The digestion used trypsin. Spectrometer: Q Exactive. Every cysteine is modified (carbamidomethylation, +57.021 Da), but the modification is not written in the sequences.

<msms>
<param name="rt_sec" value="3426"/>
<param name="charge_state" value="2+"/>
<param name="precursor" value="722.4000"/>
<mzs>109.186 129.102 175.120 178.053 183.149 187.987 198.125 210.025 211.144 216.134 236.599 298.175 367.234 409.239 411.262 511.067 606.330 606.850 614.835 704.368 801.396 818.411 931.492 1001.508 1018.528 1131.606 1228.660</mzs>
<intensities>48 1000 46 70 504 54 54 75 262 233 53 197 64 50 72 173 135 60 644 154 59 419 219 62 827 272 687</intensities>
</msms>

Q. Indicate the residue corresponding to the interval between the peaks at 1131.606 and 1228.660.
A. The spacing comes out at 97.054. That corresponds to proline (P), residue mass 97.053.

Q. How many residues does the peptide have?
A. Peptide length = 13 residues.

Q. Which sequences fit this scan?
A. {"SKPLSLNTNSNLR": "very strong"}

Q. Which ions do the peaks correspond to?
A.
y1: 175.120
internal PL-CO: 183.149
b2-H2O: 198.125
internal PL: 211.144
b2: 216.134
internal PLS: 298.175
b4-NH3: 409.239
internal PLSL: 411.262
y11-NH3++: 606.330
y11++: 614.835
y6: 704.368
y7: 818.411
y8: 931.492
y9-NH3: 1001.508
y9: 1018.528
y10: 1131.606
y11: 1228.660